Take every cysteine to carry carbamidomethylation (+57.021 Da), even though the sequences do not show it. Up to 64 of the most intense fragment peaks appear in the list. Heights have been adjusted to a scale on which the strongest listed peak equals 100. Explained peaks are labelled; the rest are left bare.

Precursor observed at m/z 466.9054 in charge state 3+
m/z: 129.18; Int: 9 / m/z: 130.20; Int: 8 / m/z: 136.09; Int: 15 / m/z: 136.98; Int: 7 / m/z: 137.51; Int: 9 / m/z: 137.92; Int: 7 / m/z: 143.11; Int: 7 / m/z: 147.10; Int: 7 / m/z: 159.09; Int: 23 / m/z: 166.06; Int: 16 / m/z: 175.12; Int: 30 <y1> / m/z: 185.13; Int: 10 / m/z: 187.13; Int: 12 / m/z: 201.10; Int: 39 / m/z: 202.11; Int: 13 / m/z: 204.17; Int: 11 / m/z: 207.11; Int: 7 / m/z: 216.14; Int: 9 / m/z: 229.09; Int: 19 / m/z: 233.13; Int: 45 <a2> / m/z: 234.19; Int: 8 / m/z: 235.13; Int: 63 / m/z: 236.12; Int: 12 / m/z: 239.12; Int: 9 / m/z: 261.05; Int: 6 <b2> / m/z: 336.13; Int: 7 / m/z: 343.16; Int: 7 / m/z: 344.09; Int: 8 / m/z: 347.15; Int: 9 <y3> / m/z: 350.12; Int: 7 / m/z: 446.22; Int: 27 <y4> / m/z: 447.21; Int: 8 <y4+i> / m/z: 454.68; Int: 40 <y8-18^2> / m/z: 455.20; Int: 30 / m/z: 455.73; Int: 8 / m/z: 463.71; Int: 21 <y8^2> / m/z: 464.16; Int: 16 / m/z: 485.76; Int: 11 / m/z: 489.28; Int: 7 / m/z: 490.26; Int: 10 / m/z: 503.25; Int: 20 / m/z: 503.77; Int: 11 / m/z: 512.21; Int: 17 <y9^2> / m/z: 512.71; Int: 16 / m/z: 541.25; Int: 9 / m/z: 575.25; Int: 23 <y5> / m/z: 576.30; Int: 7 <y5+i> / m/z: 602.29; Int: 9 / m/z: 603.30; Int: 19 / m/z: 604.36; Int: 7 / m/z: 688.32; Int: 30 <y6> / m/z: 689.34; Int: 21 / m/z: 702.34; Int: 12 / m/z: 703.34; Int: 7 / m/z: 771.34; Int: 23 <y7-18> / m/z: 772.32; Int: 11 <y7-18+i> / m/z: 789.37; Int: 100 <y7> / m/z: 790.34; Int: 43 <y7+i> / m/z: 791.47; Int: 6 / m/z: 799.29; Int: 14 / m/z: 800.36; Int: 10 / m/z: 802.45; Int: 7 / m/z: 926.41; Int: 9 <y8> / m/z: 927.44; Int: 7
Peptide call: FIDPHTIEVGDR [99%]
Modified residues: none
Mass error: +0.3 ppm
Matched intensity: 43%
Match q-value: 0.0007
Precursor neutral mass: 1397.694 Da
Order not shown by the fragments: F1-I2, G10-D11

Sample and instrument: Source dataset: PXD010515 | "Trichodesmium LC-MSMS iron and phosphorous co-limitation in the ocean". The biological source of the sample is Trichodesmium erythraeum IMS101. Experimental condition: strain: IMS101. Cleaved with trypsin. The spectra were recorded on Orbitrap Fusion. The fragment scans are low resolution (about ±0.5 m/z).